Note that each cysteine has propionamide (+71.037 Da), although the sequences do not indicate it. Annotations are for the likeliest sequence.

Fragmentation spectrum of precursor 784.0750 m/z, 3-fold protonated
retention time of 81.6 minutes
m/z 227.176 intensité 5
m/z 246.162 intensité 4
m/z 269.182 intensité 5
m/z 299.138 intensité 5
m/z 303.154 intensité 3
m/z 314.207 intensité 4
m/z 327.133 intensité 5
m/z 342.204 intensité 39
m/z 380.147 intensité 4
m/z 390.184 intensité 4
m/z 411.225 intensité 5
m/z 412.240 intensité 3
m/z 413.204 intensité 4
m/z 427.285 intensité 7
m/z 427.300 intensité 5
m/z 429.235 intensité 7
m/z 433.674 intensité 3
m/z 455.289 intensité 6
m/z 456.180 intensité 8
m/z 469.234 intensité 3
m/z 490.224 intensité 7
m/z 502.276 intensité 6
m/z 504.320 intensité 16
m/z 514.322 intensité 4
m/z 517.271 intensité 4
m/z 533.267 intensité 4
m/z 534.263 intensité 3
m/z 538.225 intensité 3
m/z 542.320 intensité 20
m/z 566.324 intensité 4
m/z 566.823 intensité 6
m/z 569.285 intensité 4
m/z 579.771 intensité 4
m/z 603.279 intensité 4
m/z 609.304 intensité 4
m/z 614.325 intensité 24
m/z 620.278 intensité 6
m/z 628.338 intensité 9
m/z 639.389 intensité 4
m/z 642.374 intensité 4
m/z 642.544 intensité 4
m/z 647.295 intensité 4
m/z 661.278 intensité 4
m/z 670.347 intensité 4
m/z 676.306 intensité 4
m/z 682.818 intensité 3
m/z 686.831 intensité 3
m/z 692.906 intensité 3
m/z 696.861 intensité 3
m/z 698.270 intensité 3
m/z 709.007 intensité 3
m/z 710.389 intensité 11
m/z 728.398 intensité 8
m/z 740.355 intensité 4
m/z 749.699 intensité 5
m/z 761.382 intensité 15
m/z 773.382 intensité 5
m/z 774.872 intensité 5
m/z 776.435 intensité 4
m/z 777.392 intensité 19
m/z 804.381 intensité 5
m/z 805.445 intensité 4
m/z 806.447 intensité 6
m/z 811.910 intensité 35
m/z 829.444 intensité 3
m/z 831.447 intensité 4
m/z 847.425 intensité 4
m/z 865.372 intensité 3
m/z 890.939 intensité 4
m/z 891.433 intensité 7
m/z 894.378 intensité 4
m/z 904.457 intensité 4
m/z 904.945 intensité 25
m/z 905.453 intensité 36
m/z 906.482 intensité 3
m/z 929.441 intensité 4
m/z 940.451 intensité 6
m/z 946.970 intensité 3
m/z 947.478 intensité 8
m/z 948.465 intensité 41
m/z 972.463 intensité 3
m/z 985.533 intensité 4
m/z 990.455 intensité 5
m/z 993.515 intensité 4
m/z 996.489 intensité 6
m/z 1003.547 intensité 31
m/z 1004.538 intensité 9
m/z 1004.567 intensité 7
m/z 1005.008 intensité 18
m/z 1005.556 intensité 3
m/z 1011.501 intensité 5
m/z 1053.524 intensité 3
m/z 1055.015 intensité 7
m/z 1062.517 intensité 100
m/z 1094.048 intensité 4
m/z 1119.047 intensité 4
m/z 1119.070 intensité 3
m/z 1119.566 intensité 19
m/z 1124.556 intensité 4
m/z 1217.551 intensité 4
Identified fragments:
- 504.320: y4
- 805.445: y7 +ATE
- 906.482: y8 +T
- 1003.547: y9 +P
- 502.276: y9^2+
- 566.324: y10^2+ +K
- 696.861: y12^2+ +SC
- 761.382: y13^2+ +E
- 811.910: y14^2+ +T
- 904.945: y15^2+ +W
- 948.465: y16^2+ +S
- 1005.008: y17^2+ +L
- 1062.517: y18^2+ +D
- 1119.070: y19^2+ +L
- 227.176: b2 +LL
- 342.204: b3 +D
- 455.289: b4 +L
- 542.320: b5 +S
- 728.398: b6 +W
- 829.444: b7 +T
- 773.382: b13^2+
- 972.463: b17^2+
- 985.533: y9-H2O
- 996.489: y17-NH3^2+
- 1053.524: y18-H2O^2+
- 710.389: b6-H2O
- 1094.048: b19-NH3^2+
- 314.207: a3
- 514.322: a5
- 429.235: internal-LDLS
- 905.453: y15^2+ isotope
Proposed sequence: LLDLSWTESCKPTATEPLFK
Chance of being right: 0.99
Mass error: +4.5 ppm
Intensity explained: 57%
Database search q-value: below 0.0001
Protein match: Protein mono-ADP-ribosyltransferase PARP4 (PARP4, Q9UKK3)
Precursor neutral mass: 2349.203 Da
Stretches of unproven order: S9-C10, A14-E16, L18-K20

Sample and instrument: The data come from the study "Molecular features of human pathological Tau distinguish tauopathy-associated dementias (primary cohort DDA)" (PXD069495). Sample species: Homo sapiens. Recorded for this sample: material: cerebral cortex; clinical group: chronic traumatic encephalopathy; extract: sarkosyl-insoluble fraction. Enzyme: trypsin. Which instrument? timsTOF Pro.